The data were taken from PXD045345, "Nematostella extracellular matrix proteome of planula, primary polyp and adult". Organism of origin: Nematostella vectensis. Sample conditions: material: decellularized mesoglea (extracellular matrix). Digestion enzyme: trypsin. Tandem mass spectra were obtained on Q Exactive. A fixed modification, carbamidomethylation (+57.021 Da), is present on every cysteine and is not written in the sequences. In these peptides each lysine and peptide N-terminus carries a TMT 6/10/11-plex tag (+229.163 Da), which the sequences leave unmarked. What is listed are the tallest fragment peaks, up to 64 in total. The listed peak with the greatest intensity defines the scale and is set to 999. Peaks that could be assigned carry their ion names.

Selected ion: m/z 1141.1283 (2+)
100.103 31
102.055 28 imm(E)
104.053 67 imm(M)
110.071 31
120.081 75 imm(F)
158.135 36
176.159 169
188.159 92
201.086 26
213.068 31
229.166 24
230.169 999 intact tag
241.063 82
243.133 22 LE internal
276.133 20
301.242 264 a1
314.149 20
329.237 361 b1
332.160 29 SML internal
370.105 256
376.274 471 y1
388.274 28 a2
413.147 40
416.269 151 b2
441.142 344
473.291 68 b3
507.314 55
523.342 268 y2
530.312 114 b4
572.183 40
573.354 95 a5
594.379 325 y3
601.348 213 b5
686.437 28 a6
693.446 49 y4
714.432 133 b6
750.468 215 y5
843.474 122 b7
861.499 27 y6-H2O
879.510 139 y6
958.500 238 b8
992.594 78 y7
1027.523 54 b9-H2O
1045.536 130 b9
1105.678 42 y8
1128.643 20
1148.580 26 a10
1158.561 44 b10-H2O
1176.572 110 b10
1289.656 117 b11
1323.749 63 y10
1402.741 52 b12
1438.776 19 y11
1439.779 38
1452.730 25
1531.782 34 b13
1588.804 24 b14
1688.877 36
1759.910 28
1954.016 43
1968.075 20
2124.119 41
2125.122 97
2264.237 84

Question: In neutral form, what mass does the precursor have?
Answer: It comes to 2280.242 Da, via (m/z − 1.00728) × 2.

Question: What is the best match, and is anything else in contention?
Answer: VSGGALEDSMLIEGVAFK (prob. 0.99)

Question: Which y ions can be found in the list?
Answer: y1, y2, y3, y4, y5, y6, y7, y8, y10 and y11.